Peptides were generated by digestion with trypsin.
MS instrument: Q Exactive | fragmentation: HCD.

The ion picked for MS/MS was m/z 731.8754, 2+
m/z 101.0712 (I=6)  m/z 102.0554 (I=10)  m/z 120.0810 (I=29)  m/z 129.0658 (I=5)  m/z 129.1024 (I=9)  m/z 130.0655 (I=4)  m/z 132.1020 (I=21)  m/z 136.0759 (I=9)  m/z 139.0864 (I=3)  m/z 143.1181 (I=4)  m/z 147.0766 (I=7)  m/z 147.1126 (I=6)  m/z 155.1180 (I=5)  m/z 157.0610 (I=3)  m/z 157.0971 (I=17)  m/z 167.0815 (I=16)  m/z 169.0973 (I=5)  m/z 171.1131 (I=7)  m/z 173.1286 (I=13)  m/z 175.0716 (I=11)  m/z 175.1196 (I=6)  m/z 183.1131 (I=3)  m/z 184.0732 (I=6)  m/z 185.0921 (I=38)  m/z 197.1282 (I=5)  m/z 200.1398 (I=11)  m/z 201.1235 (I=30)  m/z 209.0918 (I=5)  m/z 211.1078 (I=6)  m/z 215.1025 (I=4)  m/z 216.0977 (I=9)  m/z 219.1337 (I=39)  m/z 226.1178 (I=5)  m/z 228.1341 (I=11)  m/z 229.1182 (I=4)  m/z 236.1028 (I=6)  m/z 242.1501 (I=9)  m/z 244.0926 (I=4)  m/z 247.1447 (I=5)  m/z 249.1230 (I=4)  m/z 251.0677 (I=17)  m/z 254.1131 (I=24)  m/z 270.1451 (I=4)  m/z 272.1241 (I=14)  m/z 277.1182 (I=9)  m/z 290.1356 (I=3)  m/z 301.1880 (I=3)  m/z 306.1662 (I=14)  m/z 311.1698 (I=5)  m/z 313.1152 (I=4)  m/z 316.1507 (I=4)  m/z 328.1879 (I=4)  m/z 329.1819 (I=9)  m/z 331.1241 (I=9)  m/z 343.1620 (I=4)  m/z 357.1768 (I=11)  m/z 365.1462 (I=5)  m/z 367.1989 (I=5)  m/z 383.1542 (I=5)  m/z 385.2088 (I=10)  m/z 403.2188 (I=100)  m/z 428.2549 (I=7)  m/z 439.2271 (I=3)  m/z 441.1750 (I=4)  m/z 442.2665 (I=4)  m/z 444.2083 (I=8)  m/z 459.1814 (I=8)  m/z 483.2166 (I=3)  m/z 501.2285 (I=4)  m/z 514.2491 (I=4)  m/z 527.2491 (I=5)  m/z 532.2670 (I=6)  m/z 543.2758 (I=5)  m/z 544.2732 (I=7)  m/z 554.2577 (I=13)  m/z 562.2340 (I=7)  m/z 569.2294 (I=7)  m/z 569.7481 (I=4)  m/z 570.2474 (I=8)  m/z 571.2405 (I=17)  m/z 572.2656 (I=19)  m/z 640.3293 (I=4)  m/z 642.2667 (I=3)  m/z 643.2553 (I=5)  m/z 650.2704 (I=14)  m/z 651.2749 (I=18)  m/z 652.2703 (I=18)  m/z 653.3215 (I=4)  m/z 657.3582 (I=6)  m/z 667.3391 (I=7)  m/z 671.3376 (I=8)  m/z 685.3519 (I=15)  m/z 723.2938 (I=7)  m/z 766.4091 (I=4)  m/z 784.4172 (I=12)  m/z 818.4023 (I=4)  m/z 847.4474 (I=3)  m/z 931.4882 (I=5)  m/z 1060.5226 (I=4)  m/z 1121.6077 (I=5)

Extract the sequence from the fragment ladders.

Precursor neutral mass is 1461.736 Da (m/z 731.8754, charge state 2+).

Reading from the C-terminal end, the y series starts at water plus a proton (19.018):
y1 132.1020: +113.0842 = L/I
y2 219.1337: +87.0317 = S
y3 306.1662: +87.0325 = S
y4 403.2188: +97.0526 = P
How far from the last y ion to MH+? 1059.52 = a gap, not read here

b series | from N-terminus | start H+ (1.007):
b2 171.1131: +170.1058 = a gap that fits A + V, or G + L/I (order open)
b3 242.1501: +71.0370 = A
b4 357.1768: +115.0267 = D
b5 444.2083: +87.0315 = S
b6 501.2285: +57.0202 = G
b7 572.2656: +71.0371 = A
b8 685.3519: +113.0863 = L/I
b9 784.4172: +99.0653 = V
b10 931.4882: +147.0710 = F
b11 1060.5226: +129.0344 = E

That gives [170.1058 Da]ADSGALVFEPSSL; these steps do not settle the rest. Any L could be I.

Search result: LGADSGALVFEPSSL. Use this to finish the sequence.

The gap of 170.1058 is LG, calculated 170.106.
Peptide mass: 1461.735 Da (calculated).

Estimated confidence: 0.99
Peak annotations: y1 +L (132.1020), y2 +S (219.1337), y3 +S (306.1662), y4 +P (403.2188), b2 +LG (171.1131), b3 +A (242.1501), b4 +D (357.1768), b5 +S (444.2083), b6 +G (501.2285), b7 +A (572.2656), b8 +L (685.3519), b9 +V (784.4172), b10 +F (931.4882), b11 +E (1060.5226), y2-H2O (201.1235), y4-H2O (385.2088), y5-H2O (514.2491), b6-H2O (483.2166), b7-H2O (554.2577), b8-H2O (667.3391), b9-H2O (766.4091), a2 (143.1181), a4 (329.1819), a7 (544.2732), a8 (657.3582), SGA internal (216.0977), GAD internal (244.0926), PSS-H2O internal (254.1131), PSS internal (272.1241), GADS internal (331.1241), imm E (102.0554), imm F (120.0810)